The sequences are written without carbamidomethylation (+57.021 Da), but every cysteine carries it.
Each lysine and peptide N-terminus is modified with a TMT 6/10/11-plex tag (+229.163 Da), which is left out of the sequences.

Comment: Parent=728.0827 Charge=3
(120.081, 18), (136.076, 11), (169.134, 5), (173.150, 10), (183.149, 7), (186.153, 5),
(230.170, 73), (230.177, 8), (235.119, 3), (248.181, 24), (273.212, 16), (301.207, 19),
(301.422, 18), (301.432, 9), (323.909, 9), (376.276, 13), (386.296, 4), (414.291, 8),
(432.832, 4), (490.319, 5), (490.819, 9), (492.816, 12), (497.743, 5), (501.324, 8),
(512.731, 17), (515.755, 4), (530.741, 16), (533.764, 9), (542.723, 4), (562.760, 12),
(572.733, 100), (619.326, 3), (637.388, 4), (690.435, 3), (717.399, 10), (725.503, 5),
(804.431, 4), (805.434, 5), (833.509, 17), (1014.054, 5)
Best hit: ALSSESFERLPVFNK (almost certain, 99%)
Elemental formula: C94[13C]8H162N22[15N]2O28 | Mass error: +2.9 ppm | Bond coverage: 9 of 14 | Protein match: [Pyruvate dehydrogenase (acetyl-transferring)] kinase isozyme 3, mitochondrial (Pdk3, Q922H2) | Protein positions: 360-374 | Stretches of unproven order: S4-E5, F7-L10, P11-V12
Fragment annotation: {"intact tag": 230.170, "b1": 301.207, "imm. F": 120.081, "y5": 833.509, "a1": 273.212, "y1": 376.276, "b5": 717.399, "b3": 501.324, "b2": 414.291, "y2": 490.319, "a2": 386.296, "b6": 804.431, "y3": 637.388}

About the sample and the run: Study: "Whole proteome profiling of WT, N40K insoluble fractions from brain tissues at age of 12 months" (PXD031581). The sample is from Mus musculus. Sample conditions: run type: fraction series; material: hippocampus; time: 12 months of age; extract: RIPA-insoluble fraction (8 M urea, 2% SDS); tmt mix: wild type and N40K transgenic; fraction: 25. Proteins were digested with trypsin. Mass spectrometer Q Exactive HF, fragmentation HCD.